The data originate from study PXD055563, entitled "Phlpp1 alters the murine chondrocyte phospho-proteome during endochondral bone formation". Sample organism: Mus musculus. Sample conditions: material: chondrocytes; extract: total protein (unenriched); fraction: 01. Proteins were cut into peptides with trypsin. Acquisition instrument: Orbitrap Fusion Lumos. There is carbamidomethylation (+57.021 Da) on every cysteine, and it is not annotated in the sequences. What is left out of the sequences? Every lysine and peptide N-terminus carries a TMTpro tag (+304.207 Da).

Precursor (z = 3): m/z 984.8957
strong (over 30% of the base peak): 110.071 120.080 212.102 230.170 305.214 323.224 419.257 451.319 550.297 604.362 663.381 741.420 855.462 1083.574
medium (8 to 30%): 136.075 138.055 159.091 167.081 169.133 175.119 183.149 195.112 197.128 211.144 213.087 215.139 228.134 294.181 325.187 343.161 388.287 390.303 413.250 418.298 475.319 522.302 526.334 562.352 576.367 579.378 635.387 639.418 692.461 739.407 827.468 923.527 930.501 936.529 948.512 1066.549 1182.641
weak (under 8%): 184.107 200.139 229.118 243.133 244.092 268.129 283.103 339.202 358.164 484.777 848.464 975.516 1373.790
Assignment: NMLPSTPLQPPVPNLLEDIQK
Certainty: 90%
PTMs: only the fixed ones | Elemental formula: C121[13C]14H224N28[15N]4O38S | Matched intensity: 34% | Bond coverage: 9 of 20 | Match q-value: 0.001 | Order not shown by the fragments: P4-T6, P7-V12, P13-L16, E17-D18
Ion assignments: 294.181 internal PPV, 305.214 whole tag, 325.187 internal PNL, 339.202 internal PLQ, 419.257 b1, 451.319 y1, 522.302 a2, 550.297 b2, 562.352 y2-17, 579.378 y2, 635.387 a3, 663.381 b3, 692.461 y3, 930.501 b6-18, 936.529 y5, 948.512 b6, 1373.790 y9